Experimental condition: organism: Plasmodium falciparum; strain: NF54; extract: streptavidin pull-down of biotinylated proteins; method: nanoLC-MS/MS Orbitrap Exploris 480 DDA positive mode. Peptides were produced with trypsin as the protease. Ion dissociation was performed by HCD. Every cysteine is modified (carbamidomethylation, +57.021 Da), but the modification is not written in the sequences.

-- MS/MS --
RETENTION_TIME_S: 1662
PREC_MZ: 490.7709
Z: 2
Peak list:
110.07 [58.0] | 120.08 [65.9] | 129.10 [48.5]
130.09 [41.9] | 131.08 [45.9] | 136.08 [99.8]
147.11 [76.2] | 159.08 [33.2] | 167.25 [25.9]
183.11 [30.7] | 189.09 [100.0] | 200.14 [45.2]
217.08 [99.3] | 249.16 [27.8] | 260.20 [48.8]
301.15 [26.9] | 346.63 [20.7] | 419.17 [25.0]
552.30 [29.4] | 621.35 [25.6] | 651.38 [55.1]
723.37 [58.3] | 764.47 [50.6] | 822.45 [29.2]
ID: SELVEYLK (0.99)
Backbone bonds with an ion: 5 of 7
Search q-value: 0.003
Observed mass: 979.527 Da
Order taken from the database: S1-E2, E5-Y6
Peak annotations: 147.11: y1, 260.20: y2, 552.30: y4, 651.38: y5, 764.47: y6, 217.08: b2, 129.10: y1-H2O, 130.09: y1-NH3, 189.09: a2, 136.08: imm. Y